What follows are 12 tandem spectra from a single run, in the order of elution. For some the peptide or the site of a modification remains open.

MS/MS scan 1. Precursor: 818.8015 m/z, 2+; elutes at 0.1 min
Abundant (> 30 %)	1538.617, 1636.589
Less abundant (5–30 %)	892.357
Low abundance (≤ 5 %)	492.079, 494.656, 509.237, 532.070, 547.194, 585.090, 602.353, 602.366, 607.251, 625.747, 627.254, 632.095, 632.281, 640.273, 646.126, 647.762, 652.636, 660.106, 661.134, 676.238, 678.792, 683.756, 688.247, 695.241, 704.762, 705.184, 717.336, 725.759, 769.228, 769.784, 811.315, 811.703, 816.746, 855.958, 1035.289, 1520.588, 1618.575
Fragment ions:
1636.589 → precursor+
717.336 → y(6)+
1035.289 → b(9)+
Best candidate: NKNS(ph)DGGS(ph)DPETQK
Estimated probability: 60%
Competing matches: none in contention

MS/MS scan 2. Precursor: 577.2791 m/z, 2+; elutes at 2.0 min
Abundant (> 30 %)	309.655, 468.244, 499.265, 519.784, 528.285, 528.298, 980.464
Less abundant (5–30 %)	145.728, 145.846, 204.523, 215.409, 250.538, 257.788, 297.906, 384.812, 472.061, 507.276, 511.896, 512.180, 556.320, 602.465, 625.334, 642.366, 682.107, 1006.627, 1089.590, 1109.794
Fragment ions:
528.285 → precursor-H3PO4++
642.366 → y(5)+
512.180 → b(4)+
625.334 → y(5)-NH3+
Best candidate: S(ph)RSTPVRDR
Estimated probability: 35%
Competing matches: SRST(ph)PVRDR [15%]; SRS(ph)TPVRDR [10%]

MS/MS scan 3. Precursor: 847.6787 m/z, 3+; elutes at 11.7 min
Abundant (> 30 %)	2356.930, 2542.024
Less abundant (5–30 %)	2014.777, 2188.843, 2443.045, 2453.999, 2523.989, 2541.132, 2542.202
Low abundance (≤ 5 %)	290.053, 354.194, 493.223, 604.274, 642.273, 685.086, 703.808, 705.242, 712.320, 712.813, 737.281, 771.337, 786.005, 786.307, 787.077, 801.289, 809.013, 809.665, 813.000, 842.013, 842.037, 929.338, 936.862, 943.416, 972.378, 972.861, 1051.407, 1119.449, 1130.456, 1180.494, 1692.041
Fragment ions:
2356.930 → y(23)+
2014.777 → y(19)+
2453.999 → y(24)+
2188.843 → y(21)+
842.013 → precursor-NH3+++
1051.407 → y(20)++
1130.456 → y(22)++
972.378 → y(18)++
604.274 → b(13)++
936.862 → y(17)++
801.289 → y(6)+
1119.449 → b(23)++
Best candidate: SPPASSAASADQHSQSGSSS(ph)DNTER
Estimated probability: 50%
Competing matches: SPPASSAASADQHSQSGSSSDNT(ph)ER [20%]; SPPASSAASADQHSQSGSS(ph)SDNTER [5%]; SPPASSAASADQHSQSGS(ph)SSDNTER [5%]
Organism: Homo sapiens

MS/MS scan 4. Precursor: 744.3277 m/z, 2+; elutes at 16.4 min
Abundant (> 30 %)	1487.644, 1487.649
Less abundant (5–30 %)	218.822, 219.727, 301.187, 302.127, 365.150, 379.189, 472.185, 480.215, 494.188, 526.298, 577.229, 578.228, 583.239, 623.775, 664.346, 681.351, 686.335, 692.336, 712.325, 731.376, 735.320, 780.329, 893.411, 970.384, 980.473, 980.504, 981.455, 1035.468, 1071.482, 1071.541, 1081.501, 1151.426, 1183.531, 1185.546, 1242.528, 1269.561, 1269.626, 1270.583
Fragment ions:
1487.644 → precursor+
735.320 → precursor-H2O++
893.411 → y(8)+
780.329 → y(7)+
1081.501 → y(10)+
1269.561 → y(12)+
526.298 → y(5)+
301.187 → y(3)+
577.229 → b(6)-H2O+
712.325 → precursor-CH4SO++
Best candidate: AM(ox)STTSISS(ph)PQPGK
Estimated probability: 75%
Competing matches: AM(ox)STTSIS(ph)SPQPGK [15%]
Organism: Homo sapiens

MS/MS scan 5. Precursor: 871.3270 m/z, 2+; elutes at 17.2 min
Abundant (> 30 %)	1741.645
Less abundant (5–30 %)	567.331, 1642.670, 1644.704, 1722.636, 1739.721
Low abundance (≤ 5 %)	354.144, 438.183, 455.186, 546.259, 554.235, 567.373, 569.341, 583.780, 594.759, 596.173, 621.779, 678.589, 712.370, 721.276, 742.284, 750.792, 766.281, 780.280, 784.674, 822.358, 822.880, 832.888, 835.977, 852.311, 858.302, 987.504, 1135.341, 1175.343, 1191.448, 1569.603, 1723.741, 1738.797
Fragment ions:
1741.645 → precursor+
567.331 → y(5)+
1569.603 → y(12)+
1175.343 → b(9)+
721.276 → y(11)++
Best candidate: GDQC(cam)C(cam)YSHS(ph)PPTPR
Estimated probability: 30%
Competing matches: GDQC(cam)C(cam)Y(ph)SHSPPTPR [25%]; GDQC(cam)C(cam)YS(ph)HSPPTPR [5%]

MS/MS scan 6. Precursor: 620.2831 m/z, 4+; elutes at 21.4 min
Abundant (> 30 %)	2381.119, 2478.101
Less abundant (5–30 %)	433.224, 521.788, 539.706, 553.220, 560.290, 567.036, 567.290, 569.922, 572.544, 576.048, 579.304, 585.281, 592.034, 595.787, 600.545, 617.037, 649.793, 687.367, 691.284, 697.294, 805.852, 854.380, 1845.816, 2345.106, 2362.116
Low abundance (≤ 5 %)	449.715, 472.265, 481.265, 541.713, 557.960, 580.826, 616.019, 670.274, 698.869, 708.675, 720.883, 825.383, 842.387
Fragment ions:
2478.101 → precursor+
687.367 → y(6)+
595.787 → precursor-H3PO4++++
579.304 → y(11)++
521.788 → y(10)++
616.019 → precursor-NH3++++
825.383 → y(15)-H2O++
472.265 → y(9)++
842.387 → b(7)-H3PO4+
720.883 → y(14)-H3PO4++
Best candidate: KES(ph)KEEETS(ph)IDVAGKPNEVTK
Estimated probability: 50%
Competing matches: KES(ph)KEEET(ph)SIDVAGKPNEVTK [25%]; KESKEEET(ph)S(ph)IDVAGKPNEVTK [10%]
Organism: Homo sapiens

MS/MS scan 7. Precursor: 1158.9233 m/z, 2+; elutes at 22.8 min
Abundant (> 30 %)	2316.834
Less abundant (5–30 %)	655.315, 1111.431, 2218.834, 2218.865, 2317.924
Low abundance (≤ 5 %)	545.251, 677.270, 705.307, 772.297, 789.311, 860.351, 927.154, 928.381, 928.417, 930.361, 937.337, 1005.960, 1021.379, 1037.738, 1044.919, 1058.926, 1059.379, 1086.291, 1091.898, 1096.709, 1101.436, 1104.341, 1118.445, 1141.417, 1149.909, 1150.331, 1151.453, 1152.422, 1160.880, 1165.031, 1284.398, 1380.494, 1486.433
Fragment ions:
2316.834 → precursor+
1149.909 → precursor-H2O++
937.337 → y(7)+
1380.494 → b(12)+
928.381 → b(9)-H3PO4+
Best candidate: AEENTDQAS(ph)PQEDY(ph)AGFER
Estimated probability: 55%
Competing matches: AEENT(ph)DQASPQEDY(ph)AGFER [5%]

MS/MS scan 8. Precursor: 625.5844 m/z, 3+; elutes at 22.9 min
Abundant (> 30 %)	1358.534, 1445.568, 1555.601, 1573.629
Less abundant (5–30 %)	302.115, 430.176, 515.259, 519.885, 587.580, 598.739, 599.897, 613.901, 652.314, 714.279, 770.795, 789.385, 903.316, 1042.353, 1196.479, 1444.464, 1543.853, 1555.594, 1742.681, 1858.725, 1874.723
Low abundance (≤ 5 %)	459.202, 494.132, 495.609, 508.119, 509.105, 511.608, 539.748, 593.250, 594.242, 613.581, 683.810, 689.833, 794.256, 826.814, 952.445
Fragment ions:
1445.568 → y(10)+
1555.601 → y(11)-H2O+
1573.629 → y(11)+
1358.534 → y(9)+
515.259 → y(4)+
652.314 → y(5)+
1742.681 → y(12)-NH3+
302.115 → b(2)+
789.385 → y(6)+
714.279 → y(10)-H2O++
430.176 → b(3)+
494.132 → internal SYY(ph)
952.445 → y(7)+
Best candidate: DWQSYY(ph)YHHPQDR
Estimated probability: 50%
Competing matches: DWQSY(ph)YYHHPQDR [45%]; DWQSYYY(ph)HHPQDR [5%]
Organism: Homo sapiens

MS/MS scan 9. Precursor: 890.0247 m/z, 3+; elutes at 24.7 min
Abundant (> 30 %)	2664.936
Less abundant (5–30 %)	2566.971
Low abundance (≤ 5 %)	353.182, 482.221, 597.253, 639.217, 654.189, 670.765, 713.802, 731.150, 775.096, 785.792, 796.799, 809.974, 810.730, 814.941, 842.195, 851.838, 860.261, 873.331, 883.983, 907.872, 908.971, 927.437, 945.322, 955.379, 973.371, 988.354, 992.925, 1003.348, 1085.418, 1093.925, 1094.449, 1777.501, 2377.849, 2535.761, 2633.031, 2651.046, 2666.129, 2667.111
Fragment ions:
597.253 → b(5)+
988.354 → y(8)+
353.182 → b(3)+
1085.418 → y(18)-NH3++
1093.925 → y(18)++
482.221 → b(4)+
Best candidate: (pyro)-QLQEDQENNLQDNQTSNSS(ph)PC(cam)R
Estimated probability: 40%
Competing matches: (pyro)-QLQEDQENNLQDNQTSNS(ph)SPC(cam)R [10%]; (pyro)-QLQEDQENNLQDNQTS(ph)NSSPC(cam)R [5%]

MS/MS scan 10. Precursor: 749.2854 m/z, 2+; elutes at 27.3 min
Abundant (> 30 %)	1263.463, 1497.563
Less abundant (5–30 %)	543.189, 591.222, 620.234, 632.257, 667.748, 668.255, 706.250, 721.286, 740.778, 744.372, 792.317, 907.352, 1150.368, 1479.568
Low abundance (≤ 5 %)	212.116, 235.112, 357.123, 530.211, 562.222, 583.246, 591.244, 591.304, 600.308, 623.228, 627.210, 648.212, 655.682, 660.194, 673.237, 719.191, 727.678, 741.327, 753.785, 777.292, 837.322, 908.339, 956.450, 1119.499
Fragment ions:
1497.563 → precursor+
1263.463 → y(9)+
1150.368 → y(8)+
792.317 → y(6)+
721.286 → y(5)+
591.222 → b(4)+
668.255 → y(10)++ M+1
706.250 → b(5)+
907.352 → y(7)+
667.748 → y(10)++
740.778 → precursor-NH3++
620.234 → y(4)+
543.189 → internal ALY(ph)D
623.228 → y(9)-H2O++
235.112 → b(2)+
357.123 → internal LY(ph)
777.292 → b(6)+
Best candidate: YALY(ph)DATY(ph)ETK
Estimated probability: 98%
Competing matches: none in contention
Share of listed intensity explained: 81% | Stretches of unproven order: Y8-K11

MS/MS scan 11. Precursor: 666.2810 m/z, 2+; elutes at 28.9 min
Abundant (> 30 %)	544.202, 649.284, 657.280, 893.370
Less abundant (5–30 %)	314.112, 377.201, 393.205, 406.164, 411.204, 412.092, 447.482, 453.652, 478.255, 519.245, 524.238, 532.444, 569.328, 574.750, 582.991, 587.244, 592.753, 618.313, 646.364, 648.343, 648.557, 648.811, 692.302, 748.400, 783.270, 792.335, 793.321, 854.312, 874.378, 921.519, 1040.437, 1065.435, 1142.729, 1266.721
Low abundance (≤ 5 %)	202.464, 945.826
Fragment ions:
657.280 → precursor-H2O++
893.370 → y(7)+
783.270 → b(6)+
377.201 → y(3)+
854.312 → b(7)+
478.255 → y(4)+
1040.437 → y(8)+
592.753 → y(10)++
Best candidate: FGSFTY(ph)ATTEK
Estimated probability: 98%
Competing matches: none in contention
Share of listed intensity explained: 33% | Organism: Homo sapiens | Stretches of unproven order: G2-S3, T5-Y6, T9-K11

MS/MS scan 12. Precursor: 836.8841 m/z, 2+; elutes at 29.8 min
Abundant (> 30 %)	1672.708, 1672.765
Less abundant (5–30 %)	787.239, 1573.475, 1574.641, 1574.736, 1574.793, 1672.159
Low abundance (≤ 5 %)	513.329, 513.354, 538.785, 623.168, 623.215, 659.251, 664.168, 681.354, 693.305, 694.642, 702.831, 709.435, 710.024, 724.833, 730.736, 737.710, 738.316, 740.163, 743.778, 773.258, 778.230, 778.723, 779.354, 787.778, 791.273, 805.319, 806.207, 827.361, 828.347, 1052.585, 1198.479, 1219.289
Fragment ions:
1672.765 → precursor+
1052.585 → y(10)+
681.354 → y(12)++
Best candidate: S(ph)SGKT(ph)PETLVPTAPK
Estimated probability: 50%
Competing matches: none in contention

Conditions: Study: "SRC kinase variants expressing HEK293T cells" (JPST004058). Source species: Homo sapiens. Recorded for this sample: strain: HEK293T; material: cell lysate; extract: TiO2 phosphopeptide enrichment. Proteolysis was carried out with trypsin.